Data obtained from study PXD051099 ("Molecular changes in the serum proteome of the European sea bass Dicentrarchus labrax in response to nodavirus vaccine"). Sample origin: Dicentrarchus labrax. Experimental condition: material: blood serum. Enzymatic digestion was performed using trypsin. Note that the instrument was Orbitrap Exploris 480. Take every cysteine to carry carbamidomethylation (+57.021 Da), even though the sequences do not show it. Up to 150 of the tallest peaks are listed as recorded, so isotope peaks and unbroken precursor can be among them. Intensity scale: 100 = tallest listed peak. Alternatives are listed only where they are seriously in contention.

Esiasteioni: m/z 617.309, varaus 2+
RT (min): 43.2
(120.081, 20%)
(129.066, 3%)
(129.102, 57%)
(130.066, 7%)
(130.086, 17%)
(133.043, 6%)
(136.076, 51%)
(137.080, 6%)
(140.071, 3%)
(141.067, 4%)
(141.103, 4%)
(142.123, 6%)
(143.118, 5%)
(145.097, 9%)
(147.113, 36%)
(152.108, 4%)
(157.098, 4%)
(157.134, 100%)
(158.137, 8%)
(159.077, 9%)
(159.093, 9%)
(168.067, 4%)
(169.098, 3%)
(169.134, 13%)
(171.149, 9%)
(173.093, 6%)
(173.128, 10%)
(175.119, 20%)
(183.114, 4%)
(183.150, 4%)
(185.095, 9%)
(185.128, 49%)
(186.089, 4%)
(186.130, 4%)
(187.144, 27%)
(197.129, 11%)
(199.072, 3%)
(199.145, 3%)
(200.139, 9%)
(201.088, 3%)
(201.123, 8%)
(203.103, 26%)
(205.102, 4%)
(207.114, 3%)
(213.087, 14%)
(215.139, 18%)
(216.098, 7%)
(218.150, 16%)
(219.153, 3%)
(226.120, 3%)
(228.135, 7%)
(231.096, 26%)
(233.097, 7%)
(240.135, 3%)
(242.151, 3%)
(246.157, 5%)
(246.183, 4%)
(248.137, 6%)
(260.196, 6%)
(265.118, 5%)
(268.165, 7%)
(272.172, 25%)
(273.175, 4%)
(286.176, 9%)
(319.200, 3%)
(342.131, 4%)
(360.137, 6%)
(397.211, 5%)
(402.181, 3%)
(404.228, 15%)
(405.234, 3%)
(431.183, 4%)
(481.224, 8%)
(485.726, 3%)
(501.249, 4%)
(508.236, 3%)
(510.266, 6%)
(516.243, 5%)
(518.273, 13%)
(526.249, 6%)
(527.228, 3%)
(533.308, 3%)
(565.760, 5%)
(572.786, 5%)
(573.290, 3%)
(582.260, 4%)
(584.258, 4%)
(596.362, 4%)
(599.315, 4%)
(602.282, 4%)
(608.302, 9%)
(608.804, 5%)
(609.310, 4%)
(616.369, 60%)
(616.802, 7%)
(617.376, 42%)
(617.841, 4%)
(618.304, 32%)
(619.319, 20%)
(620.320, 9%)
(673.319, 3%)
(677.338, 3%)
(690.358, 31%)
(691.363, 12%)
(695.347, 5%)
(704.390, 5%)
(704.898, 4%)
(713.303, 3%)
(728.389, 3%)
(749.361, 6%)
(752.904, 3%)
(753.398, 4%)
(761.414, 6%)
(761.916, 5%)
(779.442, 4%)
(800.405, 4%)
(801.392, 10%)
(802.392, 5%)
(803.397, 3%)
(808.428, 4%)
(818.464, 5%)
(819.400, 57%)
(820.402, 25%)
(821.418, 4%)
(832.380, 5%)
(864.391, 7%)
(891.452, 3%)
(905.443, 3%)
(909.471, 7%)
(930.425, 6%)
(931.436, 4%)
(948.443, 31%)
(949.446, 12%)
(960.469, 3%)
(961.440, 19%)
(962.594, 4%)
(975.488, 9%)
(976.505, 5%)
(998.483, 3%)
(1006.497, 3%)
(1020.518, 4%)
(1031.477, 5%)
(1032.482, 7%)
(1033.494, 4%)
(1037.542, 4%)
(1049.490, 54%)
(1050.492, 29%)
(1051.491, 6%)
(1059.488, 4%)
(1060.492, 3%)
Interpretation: ALTEEATNWAK (0.99)
Formula: C54H84N14O19 | Calculated mass: 1232.6037 Da | Share of listed intensity explained: 57% | Order not shown by the fragments: A1-L2
Peak identities: y(1) +K (147.113), y(2) +A (218.150), y(3) +W (404.228), y(4) +N (518.273), y(5) +T (619.319), y(6) +A (690.358), y(7) +E (819.400), y(8) +E (948.443), y(9) +T (1049.490), b(2) +AL (185.128), b(3) +T (286.176), y(1)-H2O (129.102), y(1)-NH3 (130.086), y(2)-H2O (200.139), y(2)-NH3 (201.123), y(4)-NH3 (501.249), y(7)-H2O (801.392), y(8)-H2O (930.425), y(9)-H2O (1031.477), y(9)-H2O++ (516.243), y(10)-H2O++ (572.786), b(3)-H2O (268.165), b(4)-H2O (397.211), b(5)-H2O (526.249), a(2) (157.134), p-H2O++ (608.302), int. AT-CO (145.097), int. AT (173.093), int. LT-CO (187.144), int. LT-H2O (197.129), int. EA (201.088), int. TE-CO (203.103), int. TE-H2O (213.087), int. LT (215.139), int. TN (216.098), int. TE (231.096), int. TEE-H2O (342.131), int. TEE (360.137), imm(W) (159.093), a(2) isotope (158.137), b(2) isotope (186.130), y(2) isotope (219.153), y(3) isotope (405.234), y(10)-H2O++ isotope (573.290), p-H2O++ isotope (608.804), p-H2O++ 2nd isotope (609.310), y(5) isotope (620.320), y(6) isotope (691.363), y(7)-H2O isotope (802.392), y(7)-H2O 2nd isotope (803.397), y(7) isotope (820.402), y(8)-H2O isotope (931.436), y(8) isotope (949.446), y(9)-H2O isotope (1032.482), y(9)-H2O 2nd isotope (1033.494), y(9) isotope (1050.492), y(9) 2nd isotope (1051.491)